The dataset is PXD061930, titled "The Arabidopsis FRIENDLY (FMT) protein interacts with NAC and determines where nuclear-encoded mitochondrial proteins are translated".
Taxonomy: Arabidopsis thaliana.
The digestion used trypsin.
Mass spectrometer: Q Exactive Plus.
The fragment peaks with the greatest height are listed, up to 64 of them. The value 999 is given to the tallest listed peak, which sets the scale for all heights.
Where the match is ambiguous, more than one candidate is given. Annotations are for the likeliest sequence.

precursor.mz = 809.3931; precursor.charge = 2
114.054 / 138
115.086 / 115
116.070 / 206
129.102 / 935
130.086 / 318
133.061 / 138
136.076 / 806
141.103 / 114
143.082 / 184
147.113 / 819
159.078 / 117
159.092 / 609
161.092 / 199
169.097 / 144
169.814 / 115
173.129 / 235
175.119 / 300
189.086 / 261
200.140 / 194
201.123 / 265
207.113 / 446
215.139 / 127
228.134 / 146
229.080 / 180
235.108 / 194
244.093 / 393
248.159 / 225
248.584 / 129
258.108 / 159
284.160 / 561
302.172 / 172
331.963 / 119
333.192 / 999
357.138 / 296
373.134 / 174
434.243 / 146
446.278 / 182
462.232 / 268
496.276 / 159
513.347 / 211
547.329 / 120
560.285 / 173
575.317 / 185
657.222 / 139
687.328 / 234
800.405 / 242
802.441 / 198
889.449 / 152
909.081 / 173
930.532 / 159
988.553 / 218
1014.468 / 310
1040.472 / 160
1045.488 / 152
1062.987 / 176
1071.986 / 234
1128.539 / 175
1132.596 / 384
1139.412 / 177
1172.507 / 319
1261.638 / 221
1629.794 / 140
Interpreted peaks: [(147.11, "y1 +K"), (333.19, "y2 +W"), (446.28, "y3 +I"), (575.32, "y4 +E"), (802.44, "y6 +NI"), (930.53, "y7 +K"), (1132.60, "y9 +SD"), (1261.64, "y10 +E"), (114.05, "b1 +(ac)-A"), (229.08, "b2 +D"), (357.14, "b3 +Q"), (1172.51, "b10"), (129.10, "y1-H2O"), (130.09, "y1-NH3"), (373.13, "int DQE"), (159.09, "W immonium")]
Best candidate: (ac)-ADQESDKNIEIWK
Confidence: 0.99
Explained intensity: 38%